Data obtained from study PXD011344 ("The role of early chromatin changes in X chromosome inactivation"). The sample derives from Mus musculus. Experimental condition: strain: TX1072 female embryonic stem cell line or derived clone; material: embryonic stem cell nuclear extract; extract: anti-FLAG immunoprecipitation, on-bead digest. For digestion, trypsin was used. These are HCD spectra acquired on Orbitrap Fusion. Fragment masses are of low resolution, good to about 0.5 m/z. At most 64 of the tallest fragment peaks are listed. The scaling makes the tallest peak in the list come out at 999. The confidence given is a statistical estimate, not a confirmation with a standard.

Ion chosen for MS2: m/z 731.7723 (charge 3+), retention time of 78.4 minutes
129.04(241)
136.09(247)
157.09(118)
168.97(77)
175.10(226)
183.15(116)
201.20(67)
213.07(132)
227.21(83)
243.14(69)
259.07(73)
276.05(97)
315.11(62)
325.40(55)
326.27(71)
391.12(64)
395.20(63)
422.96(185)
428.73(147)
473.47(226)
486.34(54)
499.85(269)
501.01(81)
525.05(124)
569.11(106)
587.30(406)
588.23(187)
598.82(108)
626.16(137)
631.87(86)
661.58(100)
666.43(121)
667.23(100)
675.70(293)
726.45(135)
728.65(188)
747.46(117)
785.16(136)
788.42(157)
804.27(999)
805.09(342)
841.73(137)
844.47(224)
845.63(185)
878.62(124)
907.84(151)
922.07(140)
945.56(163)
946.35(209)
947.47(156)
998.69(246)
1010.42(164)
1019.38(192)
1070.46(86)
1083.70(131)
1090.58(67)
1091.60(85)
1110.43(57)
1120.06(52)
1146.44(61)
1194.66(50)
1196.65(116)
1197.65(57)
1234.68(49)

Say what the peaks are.
175.10  y1 +R
844.47  y8
422.96  y8 2+
804.27  y15 2+
945.56  y18 2+ +PAD
1019.38  y19 2+ +F
201.20  b3 2+ +RFP
587.30  b5 +AD
428.73  b7 2+ +LR
626.16  b11 2+
675.70  b12 2+ +V
157.09  y1-H2O
666.43  b12-H2O 2+
129.04  a1
276.05  a2
747.46  y7 or y14 2+
1010.42  b19 2+ or y19-H2O 2+
588.23  b5 isotope

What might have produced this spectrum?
{"RFPADLRLPALVPPPPPALR": 0.99}

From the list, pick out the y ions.
y1, y8, y15, y18 and y19.